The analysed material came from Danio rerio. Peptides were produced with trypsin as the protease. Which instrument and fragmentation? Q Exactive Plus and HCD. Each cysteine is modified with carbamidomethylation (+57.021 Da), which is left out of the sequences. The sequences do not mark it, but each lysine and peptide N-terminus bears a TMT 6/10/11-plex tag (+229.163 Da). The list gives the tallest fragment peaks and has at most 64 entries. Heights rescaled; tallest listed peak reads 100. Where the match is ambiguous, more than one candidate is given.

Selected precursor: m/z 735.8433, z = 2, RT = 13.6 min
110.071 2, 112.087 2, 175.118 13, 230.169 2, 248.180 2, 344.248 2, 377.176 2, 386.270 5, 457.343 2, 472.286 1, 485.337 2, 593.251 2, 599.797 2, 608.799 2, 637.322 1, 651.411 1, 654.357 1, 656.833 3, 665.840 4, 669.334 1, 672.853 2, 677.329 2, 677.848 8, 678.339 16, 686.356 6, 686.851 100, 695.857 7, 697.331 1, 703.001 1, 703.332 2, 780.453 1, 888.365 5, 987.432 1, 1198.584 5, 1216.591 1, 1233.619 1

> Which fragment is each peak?
112.09 -> imm(R-NH3), 175.12 -> y1, 230.17 -> cleaved tag, 377.18 -> y3, 386.27 -> b1, 457.34 -> a2, 485.34 -> b2, 593.25 -> y5, 599.80 -> b9-H3PO4^2, 651.41 -> b4-H3PO4, 686.85 -> parent-H3PO4^2, 780.45 -> b5-H3PO4, 888.37 -> y8-H3PO4, 987.43 -> y9-H3PO4, 1198.58 -> b9-H3PO4

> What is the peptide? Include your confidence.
{"RVPS(ph)ESESDR": "almost certain"}

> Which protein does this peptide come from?
Tight junction protein 3 (tjp3, A0A8M2BHQ8), residues 334 to 343.